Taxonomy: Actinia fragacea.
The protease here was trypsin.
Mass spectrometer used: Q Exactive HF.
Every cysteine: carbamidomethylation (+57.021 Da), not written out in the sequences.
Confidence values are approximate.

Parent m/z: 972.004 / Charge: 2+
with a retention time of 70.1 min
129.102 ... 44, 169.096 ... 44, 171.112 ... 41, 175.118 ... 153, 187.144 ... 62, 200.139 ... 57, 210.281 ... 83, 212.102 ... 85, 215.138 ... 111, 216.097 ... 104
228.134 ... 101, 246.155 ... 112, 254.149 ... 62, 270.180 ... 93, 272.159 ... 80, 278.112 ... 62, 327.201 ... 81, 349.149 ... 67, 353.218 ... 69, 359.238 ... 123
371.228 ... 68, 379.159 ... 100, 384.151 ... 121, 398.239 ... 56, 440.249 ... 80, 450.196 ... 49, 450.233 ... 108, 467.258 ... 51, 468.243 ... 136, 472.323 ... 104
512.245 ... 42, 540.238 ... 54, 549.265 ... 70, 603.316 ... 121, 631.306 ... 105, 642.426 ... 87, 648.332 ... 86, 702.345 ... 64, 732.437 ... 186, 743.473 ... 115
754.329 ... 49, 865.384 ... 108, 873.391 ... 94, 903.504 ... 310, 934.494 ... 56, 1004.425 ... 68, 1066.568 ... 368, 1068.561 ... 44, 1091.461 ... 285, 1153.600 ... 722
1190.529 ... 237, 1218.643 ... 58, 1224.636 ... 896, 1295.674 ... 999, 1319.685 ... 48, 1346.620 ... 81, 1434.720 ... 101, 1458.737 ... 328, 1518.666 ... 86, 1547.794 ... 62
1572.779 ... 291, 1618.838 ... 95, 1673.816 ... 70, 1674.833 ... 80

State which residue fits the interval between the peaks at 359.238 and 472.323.
The gap amounts to 113.085; the matching residue is leucine or isoleucine (L/I) at residue mass 113.084.

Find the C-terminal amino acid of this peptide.
Arginine (R).

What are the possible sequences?
VGLTNYAASYCTGLLLAR, 99%

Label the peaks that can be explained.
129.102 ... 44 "a2", 169.096 ... 44 "unassigned", 171.112 ... 41 "int. GL", 175.118 ... 153 "y1", 187.144 ... 62 "int. LT-CO", 200.139 ... 57 "unassigned", 210.281 ... 83 "unassigned", 212.102 ... 85 "unassigned", 215.138 ... 111 "int. LT", 216.097 ... 104 "int. TN"
228.134 ... 101 "unassigned", 246.155 ... 112 "y2", 254.149 ... 62 "int. GLT-H2O", 270.180 ... 93 "b3", 272.159 ... 80 "int. GLT", 278.112 ... 62 "int. NY", 327.201 ... 81 "unassigned", 349.149 ... 67 "int. NYA", 353.218 ... 69 "b4-H2O", 359.238 ... 123 "y3"
371.228 ... 68 "b4", 379.159 ... 100 "int. TNY", 384.151 ... 121 "unassigned", 398.239 ... 56 "unassigned", 440.249 ... 80 "unassigned", 450.196 ... 49 "int. TNYA", 450.233 ... 108 "unassigned", 467.258 ... 51 "b5-H2O", 468.243 ... 136 "b5-NH3", 472.323 ... 104 "y4"
512.245 ... 42 "unassigned", 540.238 ... 54 "unassigned", 549.265 ... 70 "unassigned", 603.316 ... 121 "unassigned", 631.306 ... 105 "b6-NH3", 642.426 ... 87 "y6", 648.332 ... 86 "b6", 702.345 ... 64 "b7-NH3", 732.437 ... 186 "unassigned", 743.473 ... 115 "y7"
754.329 ... 49 "unassigned", 865.384 ... 108 "unassigned", 873.391 ... 94 "unassigned", 903.504 ... 310 "y8", 934.494 ... 56 "unassigned", 1004.425 ... 68 "unassigned", 1066.568 ... 368 "y9", 1068.561 ... 44 "unassigned", 1091.461 ... 285 "unassigned", 1153.600 ... 722 "y10"
1190.529 ... 237 "unassigned", 1218.643 ... 58 "unassigned", 1224.636 ... 896 "y11", 1295.674 ... 999 "y12", 1319.685 ... 48 "unassigned", 1346.620 ... 81 "unassigned", 1434.720 ... 101 "unassigned", 1458.737 ... 328 "y13", 1518.666 ... 86 "unassigned", 1547.794 ... 62 "unassigned"
1572.779 ... 291 "y14", 1618.838 ... 95 "unassigned", 1673.816 ... 70 "y15", 1674.833 ... 80 "y15 isotope"

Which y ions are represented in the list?
y1, y2, y3, y4, y6, y7, y8, y9, y10, y11, y12, y13, y14 and y15.

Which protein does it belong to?
Large ribosomal subunit protein uL18 (LOC116297925, A0A6P8IBE7, Actinia tenebrosa), residues 90 to 107.

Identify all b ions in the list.
b3, b4 and b6.